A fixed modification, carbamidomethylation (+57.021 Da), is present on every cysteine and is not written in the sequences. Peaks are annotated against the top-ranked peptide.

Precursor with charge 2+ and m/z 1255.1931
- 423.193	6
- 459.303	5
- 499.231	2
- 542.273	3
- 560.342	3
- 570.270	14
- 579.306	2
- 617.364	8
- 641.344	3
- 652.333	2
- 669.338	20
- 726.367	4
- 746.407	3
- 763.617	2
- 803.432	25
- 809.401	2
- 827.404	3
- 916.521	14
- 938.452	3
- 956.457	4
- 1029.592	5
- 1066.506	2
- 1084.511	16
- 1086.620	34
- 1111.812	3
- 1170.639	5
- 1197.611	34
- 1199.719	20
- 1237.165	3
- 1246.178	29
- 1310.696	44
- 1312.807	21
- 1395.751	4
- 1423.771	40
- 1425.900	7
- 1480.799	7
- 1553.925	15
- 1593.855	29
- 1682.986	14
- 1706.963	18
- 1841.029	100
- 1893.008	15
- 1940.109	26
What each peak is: 560.342: y6 | 617.364: y7 +G | 746.407: y8 +E | 803.432: y9 +G | 916.521: y10 +I | 1029.592: y11 +L | 1086.620: y12 +G | 1199.719: y13 +L | 1312.807: y14 +L | 1553.925: y16 +QI | 1682.986: y17 +E | 1841.029: y19 +GT | 1940.109: y20 +V | 423.193: b4 | 570.270: b5 +F | 669.338: b6 +V | 726.367: b7 +G | 827.404: b8 +T | 956.457: b9 +E | 1084.511: b10 +Q | 1197.611: b11 +I | 1310.696: b12 +L | 1423.771: b13 +L | 1480.799: b14 +G | 1593.855: b15 +L | 1706.963: b16 +I | 1893.008: b18 +GE | 809.401: b8-H2O | 938.452: b9-H2O | 1066.506: b10-H2O | 542.273: a5 | 641.344: a6 | 1246.178: prec-H2O++ | 499.231: internal HN(deam)FV
First choice: LGHN(deam)FVGTEQILLGLIGEGTGIAAK [90%]
Mods: deamidation on N4; Formula: C113H185N29O35; Monoisotopic mass: 2508.3588 Da; Precursor error: +5.1 ppm; Precursor neutral mass: 2508.372 Da; Order not fixed by the main ion series: L1-N4, T20-K25

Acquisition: Source organism: Arabidopsis thaliana. Sample conditions: material: rosette leaf, StrepTactin affinity eluate. The peptides come from proteins digested with trypsin. Note that the instrument was Q Exactive.